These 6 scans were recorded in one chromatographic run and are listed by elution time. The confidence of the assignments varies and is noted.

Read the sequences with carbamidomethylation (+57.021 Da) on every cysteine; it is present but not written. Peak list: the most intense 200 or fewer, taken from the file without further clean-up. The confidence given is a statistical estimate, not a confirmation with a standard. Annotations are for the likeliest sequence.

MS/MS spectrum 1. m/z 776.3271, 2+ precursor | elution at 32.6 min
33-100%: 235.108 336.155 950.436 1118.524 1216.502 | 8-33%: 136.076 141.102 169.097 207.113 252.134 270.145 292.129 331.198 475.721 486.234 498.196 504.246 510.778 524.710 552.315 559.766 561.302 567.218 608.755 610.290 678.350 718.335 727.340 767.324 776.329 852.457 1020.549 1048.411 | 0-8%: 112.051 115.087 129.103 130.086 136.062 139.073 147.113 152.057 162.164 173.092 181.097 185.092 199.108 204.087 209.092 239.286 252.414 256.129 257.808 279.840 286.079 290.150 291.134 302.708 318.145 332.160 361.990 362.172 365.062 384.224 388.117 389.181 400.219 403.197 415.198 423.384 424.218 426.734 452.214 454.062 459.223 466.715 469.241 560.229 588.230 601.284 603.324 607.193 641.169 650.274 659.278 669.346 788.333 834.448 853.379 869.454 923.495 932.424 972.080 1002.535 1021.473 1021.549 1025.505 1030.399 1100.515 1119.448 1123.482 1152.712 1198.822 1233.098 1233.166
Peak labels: y1+ +K (147.11), y3+ +PS (331.20), y4+ +S[Phospho] (498.20), y9+ (1048.41), y9++ (524.71), y10+ +A (1119.45), y10++ (560.23), y11+ +P (1216.50), y11++ (608.76), y12++ +T (659.28), b2+ +YA (235.11), b3+ +T (336.16), b5+ +PA (504.25), y1-H2O+ (129.10), y1-NH3+ (130.09), y4-H3PO4+ (400.22), y5-H3PO4+ (567.22), y8-H3PO4+ (853.38), y9-H3PO4+ (950.44), y9-H2O+ (1030.40), y9-H3PO4++ (475.72), y10-H3PO4+ (1021.47), y11-H3PO4+ (1118.52), y11-H3PO4++ (559.77), y12-H3PO4++ (610.29), y12-H2O++ (650.27), b3-H2O+ (318.15), b4-H2O+ (415.20), b5-H2O+ (486.23), b9-H2O+ (869.45), b11-H3PO4+ (1123.48), a2+ (207.11), prec-H3PO4++ (727.34), prec-H2O++ (767.32), prec++ (776.33), internal PA-CO (141.10), internal PA (169.10), internal AT (173.09), internal TP-H2O (181.10), internal PS (185.09), internal TP (199.11), internal ATP-H2O (252.13), internal APS (256.13), internal ATP (270.15), internal PSAK (384.22), internal PAPSA (424.22), internal PAPSAK (552.32), immonium Y (136.08)
Sequence: YATPAPSAKS[Phospho]S[Phospho]PSK
Probability correct: 90%
Not ruled out: YATPAPS[Phospho]AKSS[Phospho]PSK - 5%
Too few site-determining ions to place the modification firmly.
Mods: phosphorylation on S10 and phosphorylation on S11
Taxon: Homo sapiens

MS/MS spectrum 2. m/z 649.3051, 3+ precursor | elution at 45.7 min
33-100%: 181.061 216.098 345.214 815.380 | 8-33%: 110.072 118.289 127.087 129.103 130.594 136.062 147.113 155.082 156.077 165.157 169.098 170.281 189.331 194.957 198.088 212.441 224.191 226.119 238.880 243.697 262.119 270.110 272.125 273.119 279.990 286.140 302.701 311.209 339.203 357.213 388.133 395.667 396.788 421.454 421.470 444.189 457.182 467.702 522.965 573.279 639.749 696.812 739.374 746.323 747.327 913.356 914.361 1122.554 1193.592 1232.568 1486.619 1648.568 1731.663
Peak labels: y1+ +K (147.11), y3+ +PT (345.21), y6+ +HEQ (739.37), y12++ (696.81), b2+ +SQ (216.10), b3+ +G (273.12), y1-H2O+ (129.10), y10-H3PO4+ (1122.55), y11-H3PO4+ (1193.59), b2-H2O+ (198.09), internal GPA (226.12), internal GPAL (339.20), internal ALTA (357.21), immonium H (110.07)
Sequence: SQGPALTASQS[Phospho]VHEQPTK
Probability correct: 60%
Not ruled out: SQGPALTAS[Phospho]QSVHEQPTK - 30%
Too few site-determining ions to place the modification firmly.
Taxon: Homo sapiens

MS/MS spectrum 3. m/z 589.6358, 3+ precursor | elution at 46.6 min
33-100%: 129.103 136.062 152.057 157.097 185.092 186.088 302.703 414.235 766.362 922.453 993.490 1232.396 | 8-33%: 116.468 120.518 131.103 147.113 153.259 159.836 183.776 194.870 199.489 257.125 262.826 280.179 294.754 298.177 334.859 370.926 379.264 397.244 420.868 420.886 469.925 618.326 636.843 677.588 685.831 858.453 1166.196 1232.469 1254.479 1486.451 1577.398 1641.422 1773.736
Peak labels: y1+ +K (147.11), y12++ (685.83), b2+ +SP (185.09), b3+ +L (298.18), b4+ +V (397.24), y1-H2O+ (129.10), y12-H3PO4++ (636.84), a2+ (157.10)
Sequence: SPLVS[Phospho]PSKSLEEGTKK
Probability correct: 35%
Not ruled out: SPLVSPSKSLEEGT[Phospho]KK - 25%; SPLVSPSKS[Phospho]LEEGTKK - 15%; SPLVSPS[Phospho]KSLEEGTKK - 10%
Too few site-determining ions to place the modification firmly.
Taxon: Homo sapiens

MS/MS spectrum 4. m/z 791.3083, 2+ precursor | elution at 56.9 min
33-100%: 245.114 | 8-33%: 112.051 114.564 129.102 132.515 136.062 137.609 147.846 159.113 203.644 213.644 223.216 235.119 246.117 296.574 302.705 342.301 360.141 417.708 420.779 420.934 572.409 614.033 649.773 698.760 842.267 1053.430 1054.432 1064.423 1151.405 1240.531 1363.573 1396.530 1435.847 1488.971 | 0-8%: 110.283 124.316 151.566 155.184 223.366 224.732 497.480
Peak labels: y2+ +PE (245.11), y3+ +D (360.14), y9-NH3+ (1064.42), y11-NH3++ (649.77), y2+ iso1 (246.12)
Sequence: S[Phospho]VPHFSDEDKDPE
Probability correct: 35%
Not ruled out: SVPHFS[Phospho]DEDKDPE - 25%
Too few site-determining ions to place the modification firmly.

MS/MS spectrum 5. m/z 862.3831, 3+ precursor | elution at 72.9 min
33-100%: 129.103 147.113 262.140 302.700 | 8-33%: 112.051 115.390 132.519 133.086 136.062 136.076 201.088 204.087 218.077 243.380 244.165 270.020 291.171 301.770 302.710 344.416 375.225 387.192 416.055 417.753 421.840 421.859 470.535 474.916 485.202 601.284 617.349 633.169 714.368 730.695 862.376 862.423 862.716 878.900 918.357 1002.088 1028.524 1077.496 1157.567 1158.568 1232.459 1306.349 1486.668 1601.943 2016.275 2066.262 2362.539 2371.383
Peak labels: y1+ +K (147.11), y2+ +D (262.14), y3+ +I (375.23), y5+ +LE (617.35), y9+ (1077.50), b5+ (601.28), b6+ +L (714.37), b9+ +KAD (1028.52), b10+ +E (1157.57), y1-H2O+ (129.10), b10+ iso1 (1158.57)
Sequence: KVEEDLKADEPSS[Phospho]EESDLEIDK
Probability correct: 45%
Not ruled out: KVEEDLKADEPS[Phospho]SEESDLEIDK - 35%; KVEEDLKADEPSSEES[Phospho]DLEIDK - 5%
Too few site-determining ions to place the modification firmly.

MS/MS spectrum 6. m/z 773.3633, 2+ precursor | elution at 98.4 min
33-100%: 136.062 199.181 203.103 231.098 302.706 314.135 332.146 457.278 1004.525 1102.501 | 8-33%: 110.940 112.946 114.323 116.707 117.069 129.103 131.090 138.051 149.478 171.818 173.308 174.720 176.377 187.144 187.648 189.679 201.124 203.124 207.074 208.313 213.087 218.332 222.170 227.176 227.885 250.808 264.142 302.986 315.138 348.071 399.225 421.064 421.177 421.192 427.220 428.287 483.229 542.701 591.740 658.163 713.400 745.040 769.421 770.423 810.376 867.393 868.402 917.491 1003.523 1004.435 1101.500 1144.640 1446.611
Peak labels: y5+ (457.28), y8+ +SVS[Phospho] (810.38), y9+ +G (867.39), y11+ +SF (1101.50), b2+ +TE (231.10), b3+ +T (332.15), y1-H2O+ (129.10), y9-H3PO4+ (769.42), y11-H3PO4+ (1003.52), b2-H2O+ (213.09), b3-H2O+ (314.14), b4-H2O+ (427.22), a2+ (203.10), b3-H2O+ iso1 (315.14)
Sequence: TETISFGSVS[Phospho]PGGVK
Probability correct: 80%
Not ruled out: TETISFGS[Phospho]VSPGGVK - 10%
Too few site-determining ions to place the modification firmly.
Taxon: Homo sapiens

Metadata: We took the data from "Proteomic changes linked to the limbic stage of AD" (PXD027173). The sample was prepared from Homo sapiens. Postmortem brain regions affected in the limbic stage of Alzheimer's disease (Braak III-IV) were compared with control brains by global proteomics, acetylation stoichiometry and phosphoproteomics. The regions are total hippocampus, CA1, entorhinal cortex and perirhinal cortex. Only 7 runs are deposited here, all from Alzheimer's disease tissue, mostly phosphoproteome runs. Sample details: material: brain tissue, CA1 field of hippocampus; clinical group: Alzheimer's disease (Braak stage III-IV); extract: Fe(III)-IMAC phosphopeptide enrichment. For digestion, trypsin was used. MS/MS on Q Exactive HF, fragmentation by HCD.